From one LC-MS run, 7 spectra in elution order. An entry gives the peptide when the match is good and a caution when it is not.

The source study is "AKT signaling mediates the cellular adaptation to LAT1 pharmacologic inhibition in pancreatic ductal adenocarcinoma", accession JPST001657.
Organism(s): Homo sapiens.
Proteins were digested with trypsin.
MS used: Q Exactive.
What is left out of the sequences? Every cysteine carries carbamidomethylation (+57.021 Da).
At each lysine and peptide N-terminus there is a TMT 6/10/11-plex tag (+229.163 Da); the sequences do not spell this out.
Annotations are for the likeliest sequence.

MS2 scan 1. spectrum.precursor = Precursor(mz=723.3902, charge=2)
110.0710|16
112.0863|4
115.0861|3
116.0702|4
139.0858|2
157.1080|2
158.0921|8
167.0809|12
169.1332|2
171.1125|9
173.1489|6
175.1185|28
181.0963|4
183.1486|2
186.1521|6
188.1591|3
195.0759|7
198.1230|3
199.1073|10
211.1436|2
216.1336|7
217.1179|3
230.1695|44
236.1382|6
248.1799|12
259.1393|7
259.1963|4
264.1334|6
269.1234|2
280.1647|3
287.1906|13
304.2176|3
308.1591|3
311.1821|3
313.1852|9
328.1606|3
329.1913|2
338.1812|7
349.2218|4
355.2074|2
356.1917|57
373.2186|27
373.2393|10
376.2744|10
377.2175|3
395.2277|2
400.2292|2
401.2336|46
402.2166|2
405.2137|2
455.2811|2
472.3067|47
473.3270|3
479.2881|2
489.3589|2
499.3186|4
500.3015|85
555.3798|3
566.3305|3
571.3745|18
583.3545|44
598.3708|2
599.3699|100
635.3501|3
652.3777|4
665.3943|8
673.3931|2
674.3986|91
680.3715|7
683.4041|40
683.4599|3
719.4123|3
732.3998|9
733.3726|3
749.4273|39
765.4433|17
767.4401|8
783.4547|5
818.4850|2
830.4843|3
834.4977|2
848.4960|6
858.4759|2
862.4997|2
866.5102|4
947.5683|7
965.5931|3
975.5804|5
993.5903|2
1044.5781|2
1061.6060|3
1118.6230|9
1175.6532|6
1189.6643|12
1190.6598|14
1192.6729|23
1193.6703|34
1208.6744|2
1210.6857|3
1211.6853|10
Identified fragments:
175.1185	y1 +R
373.2186	y3 +PT
583.3545	y5 +PL
287.1906	b1 +G
401.2336	b2 +N
500.3015	b3 +V
599.3699	b4 +V
157.1080	y1-18
158.0921	y1-17
259.1393	y2-17
355.2074	y3-18
356.1917	y3-17
566.3305	y5-17
652.3777	y6-98
749.4273	y7-98
848.4960	y8-98
947.5683	y9-98
1061.6060	y10-98
765.4433	b6-98
862.4997	b7-98
975.5804	b8-98
259.1963	a1
373.2393	a2
472.3067	a3
571.3745	a4
674.3986	precursor-98^2
171.1125	int PT-28
181.0963	int PT-18
183.1486	int PL-28
199.1073	int PT
211.1436	int PL
313.1852	int NVV
112.0863	imm. R-17
230.1695	tag ion
Rank 1: GNVVPS(ph)PLPTR
Reliability: almost certain, 99%
Share of listed intensity explained: 66%

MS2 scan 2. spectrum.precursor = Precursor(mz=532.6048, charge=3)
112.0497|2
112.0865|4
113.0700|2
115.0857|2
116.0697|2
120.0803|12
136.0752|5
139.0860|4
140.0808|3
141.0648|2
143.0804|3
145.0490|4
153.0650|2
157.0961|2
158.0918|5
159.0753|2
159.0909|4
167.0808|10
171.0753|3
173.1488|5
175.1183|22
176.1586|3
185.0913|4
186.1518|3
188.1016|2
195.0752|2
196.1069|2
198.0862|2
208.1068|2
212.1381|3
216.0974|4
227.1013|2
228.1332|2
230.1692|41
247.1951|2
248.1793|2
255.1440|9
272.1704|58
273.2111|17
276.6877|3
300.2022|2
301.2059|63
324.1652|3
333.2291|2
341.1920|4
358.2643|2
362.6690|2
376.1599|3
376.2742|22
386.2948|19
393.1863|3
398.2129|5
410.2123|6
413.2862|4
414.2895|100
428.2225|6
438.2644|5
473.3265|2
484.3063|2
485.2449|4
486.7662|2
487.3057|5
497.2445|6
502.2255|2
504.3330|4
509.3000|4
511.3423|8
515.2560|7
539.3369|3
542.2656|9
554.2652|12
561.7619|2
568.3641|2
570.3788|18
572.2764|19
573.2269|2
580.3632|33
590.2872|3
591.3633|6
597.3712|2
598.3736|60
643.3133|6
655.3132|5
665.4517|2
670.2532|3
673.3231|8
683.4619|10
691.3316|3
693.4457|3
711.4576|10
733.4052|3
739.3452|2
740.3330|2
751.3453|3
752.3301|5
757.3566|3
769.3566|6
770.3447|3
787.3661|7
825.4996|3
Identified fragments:
175.1183	y1 +R
272.1704	y2 +P
670.2532	y6
301.2059	b1 +A
414.2895	b2 +L
511.3423	b3 +P
598.3736	b4 +S
711.4576	b5 +L
825.4996	b6 +N
158.0918	y1-17
255.1440	y2-17
341.1920	y3-98
428.2225	y4-98
515.2560	y5-98
572.2764	y6-98
673.3231	y7-98
787.3661	y8-98
580.3632	b4-18
693.4457	b5-18
273.2111	a1
386.2948	a2
570.3788	a4
683.4619	a5
141.0648	int TG-18
157.0961	int PS-28
159.0753	int TG
167.0808	int PS-18
185.0913	int PS
188.1016	int NT-28
198.0862	int NT-18
216.0974	int NT
228.1332	int LN
112.0865	imm. R-17
230.1692	tag ion
Rank 1: ALPSLNTGSSS(ph)PR
Reliability: highly likely, 95%
Share of listed intensity explained: 69%

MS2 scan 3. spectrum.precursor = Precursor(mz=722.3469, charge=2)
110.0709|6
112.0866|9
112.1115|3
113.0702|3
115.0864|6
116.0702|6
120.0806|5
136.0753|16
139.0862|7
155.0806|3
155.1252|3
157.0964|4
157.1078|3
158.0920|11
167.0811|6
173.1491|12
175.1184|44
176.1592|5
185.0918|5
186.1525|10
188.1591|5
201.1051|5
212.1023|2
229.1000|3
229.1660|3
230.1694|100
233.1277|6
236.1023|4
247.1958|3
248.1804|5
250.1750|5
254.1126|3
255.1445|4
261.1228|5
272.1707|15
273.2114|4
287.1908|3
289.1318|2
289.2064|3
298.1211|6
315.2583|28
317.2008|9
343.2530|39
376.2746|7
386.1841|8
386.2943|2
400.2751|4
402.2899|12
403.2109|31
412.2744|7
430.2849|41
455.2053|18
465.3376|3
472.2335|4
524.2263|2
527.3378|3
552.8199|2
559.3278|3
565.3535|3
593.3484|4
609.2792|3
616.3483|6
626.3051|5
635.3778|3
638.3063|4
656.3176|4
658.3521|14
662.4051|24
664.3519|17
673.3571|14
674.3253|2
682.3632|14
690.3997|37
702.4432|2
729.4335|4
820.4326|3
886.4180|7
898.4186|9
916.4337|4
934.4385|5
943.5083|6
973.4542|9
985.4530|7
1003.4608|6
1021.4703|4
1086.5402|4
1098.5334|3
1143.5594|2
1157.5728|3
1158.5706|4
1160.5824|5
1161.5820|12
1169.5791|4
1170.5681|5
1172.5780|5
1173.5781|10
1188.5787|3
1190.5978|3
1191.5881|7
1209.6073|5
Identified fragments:
175.1184	y1 +R
403.2109	y3 +PM
343.2530	b1 +L
430.2849	b2 +S
527.3378	b3 +P
690.3997	b4 +Y
157.1078	y1-18
158.0920	y1-17
289.1318	y2-17
386.1841	y3-17
472.2335	y4-98
656.3176	y6-98
916.4337	y8-98
1003.4608	y9-98
412.2744	b2-18
943.5083	b7-98
315.2583	a1
402.2899	a2
662.4051	a4
673.3571	precursor-98^2
112.0866	imm. R-17
136.0753	imm. Y
230.1694	tag ion
Rank 1: LSPYPSS(ph)PMR
Reliability: highly likely, 90%
Also possible: LSPYPS(ph)SPMR (less likely, 5%)
The doubt is over which residue is modified.
Share of listed intensity explained: 52%

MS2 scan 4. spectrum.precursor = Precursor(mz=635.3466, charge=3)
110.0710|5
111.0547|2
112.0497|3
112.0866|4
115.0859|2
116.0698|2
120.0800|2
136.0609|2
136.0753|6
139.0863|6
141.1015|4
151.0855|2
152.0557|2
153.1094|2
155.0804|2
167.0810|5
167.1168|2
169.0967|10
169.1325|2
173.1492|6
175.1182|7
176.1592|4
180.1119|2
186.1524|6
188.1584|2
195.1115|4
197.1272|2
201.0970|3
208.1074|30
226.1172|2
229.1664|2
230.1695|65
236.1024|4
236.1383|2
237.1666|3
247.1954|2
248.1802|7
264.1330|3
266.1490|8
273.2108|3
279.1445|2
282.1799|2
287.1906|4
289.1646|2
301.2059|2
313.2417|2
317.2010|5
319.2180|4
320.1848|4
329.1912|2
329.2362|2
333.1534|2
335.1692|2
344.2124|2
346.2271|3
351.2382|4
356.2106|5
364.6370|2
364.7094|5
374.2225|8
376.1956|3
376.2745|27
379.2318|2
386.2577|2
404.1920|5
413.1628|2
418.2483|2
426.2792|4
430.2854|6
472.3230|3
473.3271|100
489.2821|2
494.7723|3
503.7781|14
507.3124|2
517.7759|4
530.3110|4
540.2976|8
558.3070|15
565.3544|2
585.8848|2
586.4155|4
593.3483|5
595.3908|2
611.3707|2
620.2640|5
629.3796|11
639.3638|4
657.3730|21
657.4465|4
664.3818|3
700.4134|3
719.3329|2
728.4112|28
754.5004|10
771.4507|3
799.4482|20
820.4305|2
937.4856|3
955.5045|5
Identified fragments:
376.2745	y1 +K
473.3271	y2 +P
237.1666	y2^2
586.4155	y3 +I
657.4465	y4 +A
754.5004	y5 +P
426.2792	y6^2 +P
287.1906	b1 +G
374.2225	b2 +S
558.3070	b4 +PS
657.3730	b5 +V
728.4112	b6 +A
799.4482	b7 +A
356.2106	b2-18
540.2976	b4-18
639.3638	b5-18
955.5045	b9-98
346.2271	a2
530.3110	a4
629.3796	a5
700.4134	a6
771.4507	a7
141.1015	int PA-28
167.1168	int PP-28
169.0967	int PA
195.1115	int PP
266.1490	int PPA
282.1799	int PAI
379.2318	int PPAI
230.1695	tag ion
Rank 1: GSPSVAASS(ph)PPAIPK
Reliability: more likely than not, 80%
Also possible: GSPSVAAS(ph)SPPAIPK (less likely, 20%)
The doubt is over which residue is modified.

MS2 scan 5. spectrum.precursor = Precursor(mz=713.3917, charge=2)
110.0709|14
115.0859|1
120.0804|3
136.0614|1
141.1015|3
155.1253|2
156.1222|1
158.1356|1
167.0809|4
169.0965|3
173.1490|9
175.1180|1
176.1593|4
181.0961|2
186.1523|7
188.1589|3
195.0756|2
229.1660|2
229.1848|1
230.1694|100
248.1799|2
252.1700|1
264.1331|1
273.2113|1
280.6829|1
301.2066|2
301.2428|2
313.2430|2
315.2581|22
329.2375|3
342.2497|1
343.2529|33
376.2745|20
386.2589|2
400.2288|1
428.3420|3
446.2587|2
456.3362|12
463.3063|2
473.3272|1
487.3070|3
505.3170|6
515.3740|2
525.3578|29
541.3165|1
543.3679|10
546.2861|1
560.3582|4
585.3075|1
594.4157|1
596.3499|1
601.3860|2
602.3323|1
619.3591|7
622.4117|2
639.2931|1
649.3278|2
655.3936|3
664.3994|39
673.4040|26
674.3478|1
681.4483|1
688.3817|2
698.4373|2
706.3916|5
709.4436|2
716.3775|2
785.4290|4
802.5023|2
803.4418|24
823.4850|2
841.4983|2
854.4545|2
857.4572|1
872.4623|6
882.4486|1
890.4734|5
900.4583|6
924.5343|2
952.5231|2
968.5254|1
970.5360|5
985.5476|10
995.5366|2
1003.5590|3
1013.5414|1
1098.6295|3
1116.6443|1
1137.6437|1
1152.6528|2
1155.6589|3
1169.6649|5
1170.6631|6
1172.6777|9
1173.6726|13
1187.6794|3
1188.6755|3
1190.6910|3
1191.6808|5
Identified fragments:
376.2745	y1 +K
505.3170	y2 +E
619.3591	y3 +N
706.3916	y4 +S
803.4418	y5 +P
343.2529	b1 +L
456.3362	b2 +L
487.3070	y2-18
602.3323	y3-17
688.3817	y4-18
785.4290	y5-18
872.4623	y6-98
985.5476	y7-98
525.3578	b3-98
622.4117	b4-98
709.4436	b5-98
823.4850	b6-98
952.5231	b7-98
315.2581	a1
428.3420	a2
664.3994	precursor-98^2
230.1694	tag ion
Rank 1: LLS(ph)PSNEK
Reliability: almost certain, 99%
Share of listed intensity explained: 58%

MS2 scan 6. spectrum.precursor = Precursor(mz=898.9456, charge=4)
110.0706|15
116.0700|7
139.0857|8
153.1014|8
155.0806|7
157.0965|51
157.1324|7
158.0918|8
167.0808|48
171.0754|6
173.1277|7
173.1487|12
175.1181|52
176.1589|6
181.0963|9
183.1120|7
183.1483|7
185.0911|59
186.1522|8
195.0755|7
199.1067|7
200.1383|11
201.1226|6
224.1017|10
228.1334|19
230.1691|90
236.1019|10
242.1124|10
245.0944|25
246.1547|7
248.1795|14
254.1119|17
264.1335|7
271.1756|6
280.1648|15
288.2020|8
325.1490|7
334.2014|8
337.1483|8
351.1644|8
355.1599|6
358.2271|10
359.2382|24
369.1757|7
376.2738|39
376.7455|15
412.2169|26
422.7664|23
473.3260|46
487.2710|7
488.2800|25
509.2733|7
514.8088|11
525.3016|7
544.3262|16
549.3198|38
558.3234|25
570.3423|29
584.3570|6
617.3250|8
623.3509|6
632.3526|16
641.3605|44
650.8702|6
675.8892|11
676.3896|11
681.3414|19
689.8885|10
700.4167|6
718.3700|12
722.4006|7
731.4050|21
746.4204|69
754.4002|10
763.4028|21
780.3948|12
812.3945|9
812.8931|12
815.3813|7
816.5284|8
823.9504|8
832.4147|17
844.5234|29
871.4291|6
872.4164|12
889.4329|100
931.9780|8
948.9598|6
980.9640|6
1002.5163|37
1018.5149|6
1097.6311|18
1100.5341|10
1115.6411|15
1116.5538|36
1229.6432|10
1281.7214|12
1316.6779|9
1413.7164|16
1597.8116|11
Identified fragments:
175.1181	y1 +R
288.2020	y2 +I
359.2382	y3 +A
488.2800	y4 +E
617.3250	y5 +E
718.3700	y6 +T
832.4147	y7 +N
889.4329	y8 +G
1002.5163	y9 +L
1116.5538	y10 +N
1229.6432	y11 +L
1316.6779	y12 +S
1413.7164	y13 +P
1597.8116	y15 +PS
358.2271	b1 +Q
487.2710	b2 +E
844.5234	b3 +K
422.7664	b3^2
514.8088	b5^2 +PS
1115.6411	b6 +S
558.3234	b6^2
812.3945	b10^2
158.0918	y1-17
271.1756	y2-17
815.3813	y7-17
871.4291	y8-18
1097.6311	b6-18
549.3198	b6-18^2
1281.7214	b8-98
641.3605	b8-98^2
681.3414	b8-18^2
689.8885	b9-98^2
763.4028	b10-98^2
816.5284	a3
157.0965	int PS-28
167.0808	int PS-18
173.1277	int SL-28
181.0963	int TP-18
183.1120	int SL-18
185.0911	int PS
199.1067	int TP
200.1383	int LN-28
201.1226	int SL
228.1334	int LN
245.0944	int PM(ox)
369.1757	int PSSP
412.2169	int PSLN
525.3016	int PSLNL
584.3570	int EKP
230.1691	tag ion
812.8931	b10^2+i
Rank 1: QEKPSSPS(ph)PM(ox)PSSTPSPSLNLGNTEEAIR
Reliability: highly likely, 90%
Also possible: QEKPSS(ph)PSPM(ox)PSSTPSPSLNLGNTEEAIR (less likely, 5%)
The doubt is over which residue is modified.
Share of listed intensity explained: 64%

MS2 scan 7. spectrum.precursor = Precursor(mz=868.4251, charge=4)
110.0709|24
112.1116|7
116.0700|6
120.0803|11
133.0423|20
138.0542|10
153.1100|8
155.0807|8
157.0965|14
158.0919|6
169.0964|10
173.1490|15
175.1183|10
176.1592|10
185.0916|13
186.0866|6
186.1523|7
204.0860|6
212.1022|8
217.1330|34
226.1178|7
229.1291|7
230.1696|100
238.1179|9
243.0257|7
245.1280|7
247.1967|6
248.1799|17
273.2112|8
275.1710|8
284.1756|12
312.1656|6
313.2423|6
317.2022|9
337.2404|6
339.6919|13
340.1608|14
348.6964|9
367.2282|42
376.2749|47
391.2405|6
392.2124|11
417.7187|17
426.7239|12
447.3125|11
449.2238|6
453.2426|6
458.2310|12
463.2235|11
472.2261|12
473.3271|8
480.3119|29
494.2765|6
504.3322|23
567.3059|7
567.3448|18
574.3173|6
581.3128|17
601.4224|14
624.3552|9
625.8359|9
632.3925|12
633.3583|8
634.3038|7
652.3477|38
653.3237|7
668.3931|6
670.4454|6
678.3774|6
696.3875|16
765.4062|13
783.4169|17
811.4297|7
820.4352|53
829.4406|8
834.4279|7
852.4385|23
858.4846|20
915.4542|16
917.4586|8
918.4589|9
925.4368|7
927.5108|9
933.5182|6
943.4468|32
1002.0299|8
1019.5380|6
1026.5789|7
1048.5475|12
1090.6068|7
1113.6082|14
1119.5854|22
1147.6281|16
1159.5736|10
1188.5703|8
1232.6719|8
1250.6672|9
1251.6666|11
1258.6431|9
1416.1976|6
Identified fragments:
376.2749	y1 +K
447.3125	y2 +A
504.3322	y3 +G
632.3925	y4 +Q
858.4846	y6 +PE
367.2282	b1 +H
480.3119	b2 +I
567.3448	b3 +S
284.1756	b3^2
696.3875	b4 +E
348.6964	b4^2
783.4169	b5 +S
392.2124	b5^2
943.4468	b6 +C
472.2261	b6^2
927.5108	y7-98
1026.5789	y8-98
1113.6082	y9-98
1250.6672	y10-98
625.8359	y10-98^2
275.1710	b3-18^2
678.3774	b4-18
339.6919	b4-18^2
765.4062	b5-18
925.4368	b6-18
463.2235	b6-18^2
668.3931	a4
915.4542	a6
212.1022	int PGG
340.1608	int PGGQ
453.2426	int PGGQL
110.0709	imm. H
120.0803	imm. F
133.0423	imm. C(cam)
230.1696	tag ion
1251.6666	y10-98+i
Rank 1: HISESCPFPSPGGQLAEVHSVS(ph)PEQGAK
Reliability: almost certain, 98%
Share of listed intensity explained: 48%